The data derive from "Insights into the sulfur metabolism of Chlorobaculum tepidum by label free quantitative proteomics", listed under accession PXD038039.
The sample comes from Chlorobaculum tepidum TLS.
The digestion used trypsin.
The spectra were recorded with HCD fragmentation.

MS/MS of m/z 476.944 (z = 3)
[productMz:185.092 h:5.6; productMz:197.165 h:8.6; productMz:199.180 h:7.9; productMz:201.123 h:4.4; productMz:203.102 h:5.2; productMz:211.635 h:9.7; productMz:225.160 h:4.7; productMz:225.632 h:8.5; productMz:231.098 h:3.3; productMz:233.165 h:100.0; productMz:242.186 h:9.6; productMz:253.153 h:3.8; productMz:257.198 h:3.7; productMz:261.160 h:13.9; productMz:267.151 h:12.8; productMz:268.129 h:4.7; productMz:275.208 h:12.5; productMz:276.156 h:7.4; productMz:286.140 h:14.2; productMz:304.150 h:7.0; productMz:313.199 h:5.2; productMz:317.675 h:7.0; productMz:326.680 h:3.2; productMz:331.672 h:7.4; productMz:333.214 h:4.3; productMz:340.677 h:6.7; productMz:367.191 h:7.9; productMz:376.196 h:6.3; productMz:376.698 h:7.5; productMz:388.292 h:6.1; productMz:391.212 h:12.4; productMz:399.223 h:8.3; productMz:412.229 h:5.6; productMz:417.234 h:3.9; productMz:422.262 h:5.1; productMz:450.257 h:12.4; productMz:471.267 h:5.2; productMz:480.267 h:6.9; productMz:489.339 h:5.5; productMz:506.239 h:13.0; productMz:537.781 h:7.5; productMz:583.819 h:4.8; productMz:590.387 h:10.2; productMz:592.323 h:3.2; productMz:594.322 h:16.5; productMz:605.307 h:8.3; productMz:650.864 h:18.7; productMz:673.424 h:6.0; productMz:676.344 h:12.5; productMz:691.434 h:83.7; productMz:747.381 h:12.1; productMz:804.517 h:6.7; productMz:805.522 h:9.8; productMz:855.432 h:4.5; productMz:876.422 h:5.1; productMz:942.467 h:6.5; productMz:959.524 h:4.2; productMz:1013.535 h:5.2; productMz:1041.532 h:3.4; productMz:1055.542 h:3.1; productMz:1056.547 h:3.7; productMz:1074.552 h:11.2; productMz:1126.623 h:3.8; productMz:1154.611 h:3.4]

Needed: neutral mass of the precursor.
Evaluating 3 × (m/z − 1.00728) gives 1427.810 Da.

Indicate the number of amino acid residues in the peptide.
Number of residues: 12.

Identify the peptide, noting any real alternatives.
KLIDQNRVESVK (confidence 0.99)

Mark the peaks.
* 650.864 = y11(2+)
* 594.322 = y10(2+)
* 1074.552 = y9
* 242.186 = b2
* 537.781 = y9(2+)
* 480.267 = y8(2+)
* 471.267 = precursor-NH3(3+)
* 225.160 = b2-NH3
* 333.214 = y3
* 959.524 = y8
* 1056.547 = y9-H2O
* 592.323 = b10(2+)
Likely also present: FITTTLKK, 2+, precursor 476.30. Ions: b2 261.160, y2 275.208, y3 388.292, y4 489.339, y5 590.387, y6 691.434, y7 804.517